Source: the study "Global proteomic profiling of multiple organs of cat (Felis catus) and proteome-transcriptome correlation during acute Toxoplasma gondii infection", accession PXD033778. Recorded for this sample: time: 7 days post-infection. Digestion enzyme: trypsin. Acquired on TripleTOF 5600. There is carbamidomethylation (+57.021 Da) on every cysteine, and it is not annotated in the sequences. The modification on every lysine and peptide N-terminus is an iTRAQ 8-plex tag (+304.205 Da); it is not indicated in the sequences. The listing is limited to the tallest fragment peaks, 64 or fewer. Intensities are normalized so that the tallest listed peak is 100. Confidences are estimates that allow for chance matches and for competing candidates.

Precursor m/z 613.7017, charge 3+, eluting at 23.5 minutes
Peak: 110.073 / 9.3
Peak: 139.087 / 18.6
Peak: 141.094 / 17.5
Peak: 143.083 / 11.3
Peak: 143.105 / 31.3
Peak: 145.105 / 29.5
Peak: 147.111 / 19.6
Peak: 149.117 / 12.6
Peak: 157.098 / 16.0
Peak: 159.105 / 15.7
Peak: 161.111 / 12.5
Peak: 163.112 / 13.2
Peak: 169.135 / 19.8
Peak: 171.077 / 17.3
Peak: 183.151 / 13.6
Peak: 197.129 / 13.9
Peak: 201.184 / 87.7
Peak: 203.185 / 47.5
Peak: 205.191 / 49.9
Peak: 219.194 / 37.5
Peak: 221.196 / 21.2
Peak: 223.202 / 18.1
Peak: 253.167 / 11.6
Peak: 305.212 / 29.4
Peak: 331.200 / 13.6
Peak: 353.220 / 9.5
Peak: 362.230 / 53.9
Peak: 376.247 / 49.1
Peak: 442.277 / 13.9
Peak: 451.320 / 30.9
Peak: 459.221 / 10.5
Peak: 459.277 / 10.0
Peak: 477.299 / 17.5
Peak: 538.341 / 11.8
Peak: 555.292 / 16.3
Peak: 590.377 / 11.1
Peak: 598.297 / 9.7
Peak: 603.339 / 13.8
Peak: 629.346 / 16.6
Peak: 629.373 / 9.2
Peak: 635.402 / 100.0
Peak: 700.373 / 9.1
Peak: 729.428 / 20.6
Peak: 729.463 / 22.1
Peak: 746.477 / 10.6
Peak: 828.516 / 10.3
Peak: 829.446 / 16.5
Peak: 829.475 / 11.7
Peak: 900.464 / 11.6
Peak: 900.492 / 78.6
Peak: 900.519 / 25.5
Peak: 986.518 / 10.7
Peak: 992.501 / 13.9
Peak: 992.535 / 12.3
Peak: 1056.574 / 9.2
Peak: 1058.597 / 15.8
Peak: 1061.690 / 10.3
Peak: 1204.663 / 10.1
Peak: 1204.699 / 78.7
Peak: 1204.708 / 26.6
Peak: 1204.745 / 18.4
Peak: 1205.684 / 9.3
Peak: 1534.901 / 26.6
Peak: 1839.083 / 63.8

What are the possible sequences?
ATIRPVFDPSK (confidence 0.99)

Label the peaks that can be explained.
305.212 intact tag | 376.247 b1 | 451.320 y1 | 459.221 int. PVFD | 477.299 b2 | 538.341 y2 | 590.377 b3 | 635.402 y3 | 729.463 b4-NH3 | 746.477 b4 | 1204.699 b8 | 1839.083 precursor